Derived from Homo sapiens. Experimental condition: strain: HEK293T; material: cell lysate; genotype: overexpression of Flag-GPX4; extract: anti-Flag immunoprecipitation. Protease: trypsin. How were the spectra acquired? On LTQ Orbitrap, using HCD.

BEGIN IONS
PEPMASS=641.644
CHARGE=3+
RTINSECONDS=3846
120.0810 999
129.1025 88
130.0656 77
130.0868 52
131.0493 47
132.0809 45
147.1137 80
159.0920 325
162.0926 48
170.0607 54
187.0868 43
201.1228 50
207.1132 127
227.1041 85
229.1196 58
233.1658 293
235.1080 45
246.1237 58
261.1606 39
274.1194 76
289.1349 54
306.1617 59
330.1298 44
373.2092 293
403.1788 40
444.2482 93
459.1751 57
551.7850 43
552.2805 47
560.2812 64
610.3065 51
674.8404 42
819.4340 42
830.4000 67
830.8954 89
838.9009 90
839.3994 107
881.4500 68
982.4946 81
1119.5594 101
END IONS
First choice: TVIGC(cam)SGFH(cam)GDC(cam)LTLTK
Chance of being right: 20%
Alternatives: TVIGC(cam)SGFHGD(cam)C(cam)LTLTK (prob. 10%)
Measured neutral mass: 1921.910 Da
Peak identities, assuming the first:
* 147.1137 = y(1)
* 201.1228 = b(2)
* 129.1025 = y(1)-H2O
* 130.0868 = y(1)-NH3
* 120.0810 = imm F